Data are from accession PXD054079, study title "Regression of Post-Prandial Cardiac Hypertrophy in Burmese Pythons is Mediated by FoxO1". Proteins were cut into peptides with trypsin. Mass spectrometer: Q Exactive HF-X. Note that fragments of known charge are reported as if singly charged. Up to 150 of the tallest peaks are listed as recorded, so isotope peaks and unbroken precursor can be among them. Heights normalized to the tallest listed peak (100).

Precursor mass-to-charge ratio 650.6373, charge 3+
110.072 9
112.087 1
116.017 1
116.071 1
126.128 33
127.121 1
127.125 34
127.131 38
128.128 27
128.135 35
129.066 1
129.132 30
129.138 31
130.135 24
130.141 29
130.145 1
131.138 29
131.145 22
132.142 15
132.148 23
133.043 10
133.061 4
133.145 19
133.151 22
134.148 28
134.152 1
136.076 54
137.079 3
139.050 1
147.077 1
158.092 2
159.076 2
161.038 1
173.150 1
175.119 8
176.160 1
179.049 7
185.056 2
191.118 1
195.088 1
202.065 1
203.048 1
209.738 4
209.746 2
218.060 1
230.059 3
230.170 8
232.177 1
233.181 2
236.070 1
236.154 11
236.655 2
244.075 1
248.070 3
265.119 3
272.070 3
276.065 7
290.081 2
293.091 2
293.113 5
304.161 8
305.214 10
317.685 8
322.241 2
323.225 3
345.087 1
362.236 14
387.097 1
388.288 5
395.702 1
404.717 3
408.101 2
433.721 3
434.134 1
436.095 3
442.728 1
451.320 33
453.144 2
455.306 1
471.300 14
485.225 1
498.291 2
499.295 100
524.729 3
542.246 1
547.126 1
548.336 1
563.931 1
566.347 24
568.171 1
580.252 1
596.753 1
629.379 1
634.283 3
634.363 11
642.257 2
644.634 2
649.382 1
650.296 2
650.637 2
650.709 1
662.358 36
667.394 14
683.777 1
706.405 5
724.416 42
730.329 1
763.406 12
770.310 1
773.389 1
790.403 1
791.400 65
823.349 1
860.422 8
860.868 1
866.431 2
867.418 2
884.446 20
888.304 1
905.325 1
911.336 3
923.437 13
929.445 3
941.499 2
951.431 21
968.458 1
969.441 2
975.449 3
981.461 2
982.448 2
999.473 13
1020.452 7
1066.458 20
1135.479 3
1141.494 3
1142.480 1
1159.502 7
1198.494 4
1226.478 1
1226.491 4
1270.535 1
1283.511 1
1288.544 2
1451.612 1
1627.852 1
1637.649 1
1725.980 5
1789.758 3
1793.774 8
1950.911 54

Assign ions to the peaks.
451.320	y1
566.347	y2
667.394	y3
724.416	y4
884.446	y5
442.728	y5^2
999.473	y6
1159.502	y7
580.252	y7^2
1288.544	y8
1451.612	y9
362.236	b1
499.295	b2
662.358	b3
791.400	b4
951.431	b5
1066.458	b6
1226.491	b7
1283.511	b8
642.257	b8^2
548.336	y2-H2O
649.382	y3-H2O
706.405	y4-H2O
866.431	y5-H2O
867.418	y5-NH3
433.721	y5-H2O^2
981.461	y6-H2O
982.448	y6-NH3
1141.494	y7-H2O
1142.480	y7-NH3
1270.535	y8-H2O
773.389	b4-H2O
524.729	b6-H2O^2
683.777	b9-H2O^2
471.300	a2
634.363	a3
763.406	a4
923.437	a5
1198.494	a7
644.634	parent-H2O^3
650.637	parent^3
975.449	parent^2
159.076	int GT
218.060	int C(+57.02)G
248.070	int C(+57.02)N(+0.98)-CO
265.119	int YE-CO
272.070	int EC(+57.02)-H2O
276.065	int C(+57.02)N(+0.98)
290.081	int EC(+57.02)
293.113	int YE
434.134	int N(+0.98)C(+57.02)GT
436.095	int C(+57.02)N(+0.98)C(+57.02)
453.144	int YEC(+57.02)
568.171	int YEC(+57.02)N(+0.98)
110.072	Imm-H
133.043	Imm-C(cam)
136.076	Imm-Y
305.214	whole tag
126.128	reporter ion
127.121	reporter ion
127.125	reporter ion
127.131	reporter ion
128.128	reporter ion
128.135	reporter ion
129.132	reporter ion
129.138	reporter ion
130.135	reporter ion
130.141	reporter ion
130.145	reporter ion
131.138	reporter ion
131.145	reporter ion
132.142	reporter ion
132.148	reporter ion
133.145	reporter ion
133.151	reporter ion
134.148	reporter ion
134.152	reporter ion
137.079	Imm-Y+i

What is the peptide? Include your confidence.
(+304.21)-GHYEC(+57.02)N(+0.98)C(+57.02)GTDK(+304.21), 0.99

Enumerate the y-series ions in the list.
y1, y2, y3, y4, y5, y6, y7, y8 and y9.

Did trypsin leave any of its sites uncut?
Zero missed sites.

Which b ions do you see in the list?
b1, b2, b3, b4, b5, b6, b7 and b8.

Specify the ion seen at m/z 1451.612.
You are looking at y9 at m/z 1451.612, which corresponds to the last 9 residues (YECNCGTDK), charge 1+.